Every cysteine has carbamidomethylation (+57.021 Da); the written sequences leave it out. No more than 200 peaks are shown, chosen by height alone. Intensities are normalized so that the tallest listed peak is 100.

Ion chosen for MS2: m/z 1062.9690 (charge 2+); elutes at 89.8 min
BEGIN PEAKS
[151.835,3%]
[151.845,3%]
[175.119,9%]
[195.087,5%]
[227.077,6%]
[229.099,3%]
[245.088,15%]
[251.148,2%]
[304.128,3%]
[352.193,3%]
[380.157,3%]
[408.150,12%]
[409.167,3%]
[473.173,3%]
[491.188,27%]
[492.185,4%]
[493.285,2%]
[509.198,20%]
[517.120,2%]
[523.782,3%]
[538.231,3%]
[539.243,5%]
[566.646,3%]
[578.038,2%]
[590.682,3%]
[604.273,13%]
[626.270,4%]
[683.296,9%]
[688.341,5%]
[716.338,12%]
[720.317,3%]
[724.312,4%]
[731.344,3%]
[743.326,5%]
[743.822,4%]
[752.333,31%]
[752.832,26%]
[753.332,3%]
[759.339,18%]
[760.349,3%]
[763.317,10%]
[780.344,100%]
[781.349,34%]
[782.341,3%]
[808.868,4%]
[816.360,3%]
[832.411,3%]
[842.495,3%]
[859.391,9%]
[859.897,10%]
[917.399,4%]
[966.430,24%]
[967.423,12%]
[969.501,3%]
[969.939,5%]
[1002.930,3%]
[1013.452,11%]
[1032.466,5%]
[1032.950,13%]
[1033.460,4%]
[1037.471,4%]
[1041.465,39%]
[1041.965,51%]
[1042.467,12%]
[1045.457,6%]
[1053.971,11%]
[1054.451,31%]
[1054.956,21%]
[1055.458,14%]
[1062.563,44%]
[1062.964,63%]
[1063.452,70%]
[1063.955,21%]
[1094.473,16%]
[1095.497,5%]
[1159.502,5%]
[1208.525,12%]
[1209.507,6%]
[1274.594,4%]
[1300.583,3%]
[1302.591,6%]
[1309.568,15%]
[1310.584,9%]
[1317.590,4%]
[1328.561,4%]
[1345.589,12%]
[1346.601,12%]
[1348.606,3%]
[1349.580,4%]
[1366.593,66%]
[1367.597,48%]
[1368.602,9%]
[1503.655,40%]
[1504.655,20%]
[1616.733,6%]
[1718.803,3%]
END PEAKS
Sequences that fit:
1. [Carbamyl]-GSGYTLHGTNGAWPGSGFCR [fairly confident, 85%]
Modified residues: carbamylation on the N-terminus
Chemical formula: C91H129N29O29S
Calculated mass: 2123.9232 Da
Protein's organism: Nematostella vectensis
Order not shown by the fragments: G1-G3, G17-C19
Fragment ions: y1 175.119; internal HG 195.087; b3-H2O 227.077; b3 245.088; internal LH 251.148; a4 380.157; b4 408.150; b5-H2O 491.188; b5 509.198; y4 539.243; b6-H2O 604.273; y5 626.270; y6 683.296; a7 731.344; y14-H2O++ 743.326; y14-H2O++ iso1 743.822; y14++ 752.333; y14++ iso1 752.832; y14++ iso2 753.332; b7 759.339; b7 iso1 760.349; y7-NH3 763.317; y7 780.344; y7 iso1 781.349; y15++ 808.868; b8 816.360; y16++ 859.391; y16++ iso1 859.897; b9 917.399; y8 966.430; b10-H2O 1013.452; y9 1037.471; prec-H2O++ 1053.971; prec-NH3++ 1054.451; prec-NH3++ iso1 1054.956; prec-NH3++ iso2 1055.458; prec++ 1062.964; y10 1094.473; b12 1159.502; y11 1208.525; y12 1309.568; a13 1317.590; b13-NH3 1328.561; b13 1345.589; b13 iso1 1346.601; y13-NH3 1349.580; y13 1366.593; y13 iso1 1367.597; y13 iso2 1368.602; y14 1503.655; y14 iso1 1504.655; y15 1616.733

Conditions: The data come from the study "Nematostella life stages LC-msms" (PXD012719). Material from Nematostella vectensis was analysed. The sample was digested using trypsin. The instrument was Q Exactive, and the fragmentation method was HCD.